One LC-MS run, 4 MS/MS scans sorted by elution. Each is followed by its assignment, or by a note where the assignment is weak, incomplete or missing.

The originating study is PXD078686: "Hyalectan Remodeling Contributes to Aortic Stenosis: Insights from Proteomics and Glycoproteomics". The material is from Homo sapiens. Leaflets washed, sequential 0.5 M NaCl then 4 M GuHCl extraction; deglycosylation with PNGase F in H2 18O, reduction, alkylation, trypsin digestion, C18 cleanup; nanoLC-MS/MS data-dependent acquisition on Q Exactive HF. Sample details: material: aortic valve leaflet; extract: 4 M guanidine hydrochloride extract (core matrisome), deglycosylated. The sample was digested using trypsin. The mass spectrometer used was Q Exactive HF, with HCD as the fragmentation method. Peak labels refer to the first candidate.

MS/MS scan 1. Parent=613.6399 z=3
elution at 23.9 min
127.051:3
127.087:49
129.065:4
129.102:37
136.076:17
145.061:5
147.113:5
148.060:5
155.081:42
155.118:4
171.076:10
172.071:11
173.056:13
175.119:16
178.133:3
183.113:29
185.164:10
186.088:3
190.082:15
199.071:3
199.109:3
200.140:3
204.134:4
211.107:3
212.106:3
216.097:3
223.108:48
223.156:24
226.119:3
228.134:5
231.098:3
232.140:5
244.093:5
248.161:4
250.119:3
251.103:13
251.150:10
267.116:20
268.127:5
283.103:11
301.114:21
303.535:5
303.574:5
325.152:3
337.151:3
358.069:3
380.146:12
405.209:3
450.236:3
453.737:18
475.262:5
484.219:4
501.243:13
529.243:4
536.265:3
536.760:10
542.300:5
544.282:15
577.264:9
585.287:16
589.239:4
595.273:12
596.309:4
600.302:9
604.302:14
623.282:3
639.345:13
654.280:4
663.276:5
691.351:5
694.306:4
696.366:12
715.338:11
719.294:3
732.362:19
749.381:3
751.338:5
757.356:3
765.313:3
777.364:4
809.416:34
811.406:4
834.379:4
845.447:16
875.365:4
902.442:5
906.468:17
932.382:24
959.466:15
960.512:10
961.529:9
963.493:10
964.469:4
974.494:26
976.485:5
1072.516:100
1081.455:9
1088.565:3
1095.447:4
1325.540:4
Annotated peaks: no ion series assigned
Candidates, best first: unknown

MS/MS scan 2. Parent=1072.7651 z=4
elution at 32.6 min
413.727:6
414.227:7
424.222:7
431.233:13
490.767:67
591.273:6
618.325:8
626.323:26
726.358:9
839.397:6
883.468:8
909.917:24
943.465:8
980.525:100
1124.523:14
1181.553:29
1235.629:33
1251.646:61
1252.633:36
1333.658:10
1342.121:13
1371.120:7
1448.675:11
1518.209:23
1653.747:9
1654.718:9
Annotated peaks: no ion series assigned
Candidates, best first: not identified

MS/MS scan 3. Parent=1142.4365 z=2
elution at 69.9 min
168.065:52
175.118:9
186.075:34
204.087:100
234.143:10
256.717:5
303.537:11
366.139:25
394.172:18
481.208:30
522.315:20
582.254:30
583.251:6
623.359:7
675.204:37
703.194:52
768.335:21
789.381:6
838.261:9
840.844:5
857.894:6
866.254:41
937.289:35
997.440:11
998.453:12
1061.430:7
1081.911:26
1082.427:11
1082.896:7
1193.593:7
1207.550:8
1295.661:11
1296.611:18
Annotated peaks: no ion series assigned
Candidates, best first: none found

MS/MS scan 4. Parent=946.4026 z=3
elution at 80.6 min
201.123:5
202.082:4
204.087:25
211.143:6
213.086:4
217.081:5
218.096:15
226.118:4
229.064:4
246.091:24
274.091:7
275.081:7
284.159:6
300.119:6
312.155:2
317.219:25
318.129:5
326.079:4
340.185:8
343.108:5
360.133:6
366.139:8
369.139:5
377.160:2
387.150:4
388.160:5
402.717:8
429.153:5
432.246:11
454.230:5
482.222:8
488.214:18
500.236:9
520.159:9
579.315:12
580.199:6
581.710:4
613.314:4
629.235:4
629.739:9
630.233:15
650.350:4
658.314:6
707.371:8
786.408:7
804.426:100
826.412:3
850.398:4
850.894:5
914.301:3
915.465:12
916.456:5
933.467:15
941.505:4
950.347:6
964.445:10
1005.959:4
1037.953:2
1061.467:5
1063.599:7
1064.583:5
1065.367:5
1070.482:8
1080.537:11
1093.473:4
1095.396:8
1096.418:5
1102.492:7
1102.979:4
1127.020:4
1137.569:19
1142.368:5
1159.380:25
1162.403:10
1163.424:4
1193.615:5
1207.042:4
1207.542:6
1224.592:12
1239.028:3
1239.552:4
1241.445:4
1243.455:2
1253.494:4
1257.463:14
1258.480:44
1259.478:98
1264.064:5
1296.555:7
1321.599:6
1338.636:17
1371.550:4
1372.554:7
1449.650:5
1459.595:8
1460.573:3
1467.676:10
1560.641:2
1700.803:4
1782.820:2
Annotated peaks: no ion series assigned
Candidates, best first: none found